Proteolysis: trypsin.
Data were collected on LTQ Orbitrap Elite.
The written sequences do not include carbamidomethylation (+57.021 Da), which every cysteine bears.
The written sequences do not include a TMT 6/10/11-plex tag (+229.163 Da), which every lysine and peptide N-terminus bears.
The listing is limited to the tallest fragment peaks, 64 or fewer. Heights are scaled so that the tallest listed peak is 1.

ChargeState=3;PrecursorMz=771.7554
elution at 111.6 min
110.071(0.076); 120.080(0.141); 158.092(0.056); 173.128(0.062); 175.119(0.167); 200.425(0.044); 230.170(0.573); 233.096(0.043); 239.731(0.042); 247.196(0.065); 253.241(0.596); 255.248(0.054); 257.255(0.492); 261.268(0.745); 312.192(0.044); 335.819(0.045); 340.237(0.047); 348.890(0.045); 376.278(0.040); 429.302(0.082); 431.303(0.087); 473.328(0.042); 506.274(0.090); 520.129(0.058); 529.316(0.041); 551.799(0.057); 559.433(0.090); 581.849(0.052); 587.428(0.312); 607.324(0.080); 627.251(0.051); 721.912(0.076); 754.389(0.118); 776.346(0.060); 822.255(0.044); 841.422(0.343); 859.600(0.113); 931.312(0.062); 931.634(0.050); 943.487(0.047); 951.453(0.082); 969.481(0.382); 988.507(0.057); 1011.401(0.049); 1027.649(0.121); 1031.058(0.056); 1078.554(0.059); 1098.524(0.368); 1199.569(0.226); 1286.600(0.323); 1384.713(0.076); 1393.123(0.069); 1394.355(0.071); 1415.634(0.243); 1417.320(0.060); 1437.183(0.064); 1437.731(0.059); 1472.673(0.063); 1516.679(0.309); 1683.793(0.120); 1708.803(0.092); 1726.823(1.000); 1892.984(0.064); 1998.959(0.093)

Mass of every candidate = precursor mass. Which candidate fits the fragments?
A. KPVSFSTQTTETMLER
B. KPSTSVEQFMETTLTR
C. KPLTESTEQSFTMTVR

Choose C, KPLTESTEQSFTMTVR. b and y ions that find a matching peak: 3 for A, 3 for B and 14 for C.

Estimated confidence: firm
Peak identities: 120.080 -> imm. F | 158.092 -> y1-NH3 | 175.119 -> y1 | 230.170 -> cleaved tag | 233.096 -> internal TM | 312.192 -> internal PLT | 506.274 -> y4 | 559.433 -> a1 | 587.428 -> b1 | 607.324 -> y5 | 754.389 -> y6 | 841.422 -> y7 | 969.481 -> y8 | 1027.649 -> b5 | 1098.524 -> y9 | 1199.569 -> y10 | 1286.600 -> y11 | 1415.634 -> y12 | 1516.679 -> y13 | 1708.803 -> y15-H2O | 1726.823 -> y15